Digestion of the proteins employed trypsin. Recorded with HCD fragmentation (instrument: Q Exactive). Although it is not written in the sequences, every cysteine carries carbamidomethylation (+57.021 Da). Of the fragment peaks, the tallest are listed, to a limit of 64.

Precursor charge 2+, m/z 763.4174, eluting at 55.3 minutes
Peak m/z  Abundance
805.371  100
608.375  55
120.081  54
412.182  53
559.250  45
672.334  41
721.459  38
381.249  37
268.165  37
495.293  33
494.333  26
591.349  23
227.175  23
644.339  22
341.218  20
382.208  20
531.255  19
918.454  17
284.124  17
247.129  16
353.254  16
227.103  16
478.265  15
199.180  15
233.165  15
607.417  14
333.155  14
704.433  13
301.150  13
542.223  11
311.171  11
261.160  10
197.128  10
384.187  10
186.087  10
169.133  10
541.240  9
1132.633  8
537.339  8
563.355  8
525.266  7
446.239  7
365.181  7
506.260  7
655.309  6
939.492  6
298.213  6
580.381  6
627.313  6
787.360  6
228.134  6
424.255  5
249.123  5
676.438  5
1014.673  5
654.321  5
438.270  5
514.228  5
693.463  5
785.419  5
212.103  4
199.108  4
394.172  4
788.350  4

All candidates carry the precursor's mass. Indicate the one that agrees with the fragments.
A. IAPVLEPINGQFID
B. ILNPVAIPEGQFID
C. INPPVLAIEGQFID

ILNPVAIPEGQFID, option B. b and y ions matched in the spectrum: 4 for A, 10 for B and 3 for C.

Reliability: very strong
Fragment assignments:
y2: 247.129
y7: 805.371
y8: 918.454
b2: 227.175
b3: 341.218
b4: 438.270
b5: 537.339
b6: 608.375
b7: 721.459
b11: 1132.633
y7-H2O: 787.360
y7-NH3: 788.350
b6-NH3: 591.349
b7-NH3: 704.433
a2: 199.180
a6: 580.381
a7: 693.463
int(PVA): 268.165
int(PEG): 284.124
int(NPV): 311.171
int(GQF): 333.155
int(PVAI): 381.249
int(NPVA): 382.208
int(PEGQ): 412.182
int(LNPV): 424.255
int(GQFI): 446.239
int(PEGQF): 559.250
int(PEGQFI): 672.334
imm(F): 120.081